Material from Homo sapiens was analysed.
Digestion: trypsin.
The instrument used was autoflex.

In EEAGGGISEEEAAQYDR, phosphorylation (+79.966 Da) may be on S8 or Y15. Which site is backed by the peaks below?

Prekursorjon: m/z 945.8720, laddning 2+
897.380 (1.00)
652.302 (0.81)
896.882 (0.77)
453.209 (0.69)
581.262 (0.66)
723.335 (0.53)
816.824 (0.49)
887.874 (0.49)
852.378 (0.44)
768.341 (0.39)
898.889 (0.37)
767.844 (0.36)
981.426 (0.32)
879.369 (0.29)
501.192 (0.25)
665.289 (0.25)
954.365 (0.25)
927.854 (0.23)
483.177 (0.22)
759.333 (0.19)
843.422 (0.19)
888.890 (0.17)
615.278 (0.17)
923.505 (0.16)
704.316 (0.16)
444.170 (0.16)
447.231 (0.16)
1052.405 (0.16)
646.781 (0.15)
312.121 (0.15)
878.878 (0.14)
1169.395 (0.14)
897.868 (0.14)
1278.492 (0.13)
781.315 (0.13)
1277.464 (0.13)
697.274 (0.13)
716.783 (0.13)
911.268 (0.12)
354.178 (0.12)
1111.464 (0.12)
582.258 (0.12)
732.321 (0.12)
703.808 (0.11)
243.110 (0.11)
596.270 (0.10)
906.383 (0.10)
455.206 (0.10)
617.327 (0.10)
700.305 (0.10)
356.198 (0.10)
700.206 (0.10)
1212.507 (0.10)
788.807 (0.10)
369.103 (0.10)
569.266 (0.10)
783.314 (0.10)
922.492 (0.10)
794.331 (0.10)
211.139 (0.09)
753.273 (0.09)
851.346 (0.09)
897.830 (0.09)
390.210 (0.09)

S8 accounts for y3 at 453.209, y4 at 581.262 and y5 at 652.302, which Y15 cannot do. S8 is the modified position, so the peptide reads EEAGGGIS[Phospho]EEEAAQYDR.

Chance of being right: 99%
Ion assignments: y3 453.209, y4 581.262, y5 652.302, y6 723.335, y7 852.378, y8 981.426, y10 1277.464, y14^2 781.315, y15^2 816.824, b5 444.170, b6 501.192, y11-98^2 646.781, y13-98^2 703.808, y14-98^2 732.321, y15-98^2 767.844, b3-18 312.121, b6-18 483.177, b7-18 596.270, b13-98 1212.507, prec-98^2 896.882, int AGGG 243.110, y15-98^2 13C 768.341, prec-98^2 13C 897.380